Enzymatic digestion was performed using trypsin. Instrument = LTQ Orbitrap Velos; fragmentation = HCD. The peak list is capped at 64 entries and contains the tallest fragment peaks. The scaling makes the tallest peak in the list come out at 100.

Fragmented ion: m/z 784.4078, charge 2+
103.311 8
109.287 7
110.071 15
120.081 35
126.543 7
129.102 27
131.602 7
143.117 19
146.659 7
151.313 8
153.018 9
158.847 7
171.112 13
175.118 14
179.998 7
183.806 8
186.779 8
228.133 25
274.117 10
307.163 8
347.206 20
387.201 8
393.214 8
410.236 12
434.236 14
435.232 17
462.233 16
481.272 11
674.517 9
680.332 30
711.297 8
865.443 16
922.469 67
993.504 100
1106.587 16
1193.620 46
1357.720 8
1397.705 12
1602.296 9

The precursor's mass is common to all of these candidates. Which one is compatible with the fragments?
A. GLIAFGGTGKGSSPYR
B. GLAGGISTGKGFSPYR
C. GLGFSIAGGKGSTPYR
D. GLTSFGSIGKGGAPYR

Answer: C

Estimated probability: 0.90
Peak annotations:
993.504: y10
922.469: y9
1193.620: y12
120.081: imm(F)
680.332: y6
228.133: b3
143.117: a2
435.232: y3
865.443: y8
462.233: b5
1106.587: y11
175.118: y1
434.236: a5
171.112: b2
1397.705: y14